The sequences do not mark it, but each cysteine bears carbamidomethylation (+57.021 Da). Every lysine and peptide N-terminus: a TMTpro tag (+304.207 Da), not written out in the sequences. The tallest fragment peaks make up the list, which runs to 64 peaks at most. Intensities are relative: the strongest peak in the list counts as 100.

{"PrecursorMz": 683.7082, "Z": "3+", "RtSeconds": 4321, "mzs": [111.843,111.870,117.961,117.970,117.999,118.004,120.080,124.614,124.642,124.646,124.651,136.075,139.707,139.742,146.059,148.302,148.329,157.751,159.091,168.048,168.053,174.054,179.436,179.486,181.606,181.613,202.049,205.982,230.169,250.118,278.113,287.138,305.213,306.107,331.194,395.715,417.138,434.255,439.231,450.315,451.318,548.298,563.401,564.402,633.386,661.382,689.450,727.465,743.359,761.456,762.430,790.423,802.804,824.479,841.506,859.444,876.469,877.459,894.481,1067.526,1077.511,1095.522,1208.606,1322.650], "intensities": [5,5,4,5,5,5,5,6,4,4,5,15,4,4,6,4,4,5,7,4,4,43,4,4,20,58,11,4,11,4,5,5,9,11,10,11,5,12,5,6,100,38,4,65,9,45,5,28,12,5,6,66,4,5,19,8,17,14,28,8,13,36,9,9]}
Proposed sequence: ENLESW[+31.9898]LNYLK
Match probability: 0.90
Other possibilities: n/a
Calculated mass: 2048.1076 Da
Matched intensity: 60%
From protein: Guanine nucleotide-binding protein-like 3 (GNL3, Q9BVP2)
Position in protein: 186-196
Measured neutral mass: 2048.103 Da
Stretches of unproven order: none
Labelled peaks:
mz,ion
451.318,y1+
564.402,y2+
727.465,y3+
841.506,y4+
434.255,b1+
548.298,b2+
661.382,b3+
790.423,b4+
877.459,b5+
1095.522,b6+
1208.606,b7+
1322.650,b8+
824.479,y4-NH3+
859.444,b5-H2O+
1077.511,b6-H2O+
633.386,a3+
762.430,a4+
1067.526,a6+
250.118,int NY-CO
278.113,int NY
306.107,int SW[+31.9898]
136.075,imm. Y
159.091,imm. W
305.213,tag ion

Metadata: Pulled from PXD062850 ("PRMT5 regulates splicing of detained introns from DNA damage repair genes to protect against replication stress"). The biological source of the sample is Homo sapiens. Conditions of this sample: material: Merkel cell carcinoma cells. The sample was digested using trypsin. MS instrument: Orbitrap Eclipse | fragmentation: HCD.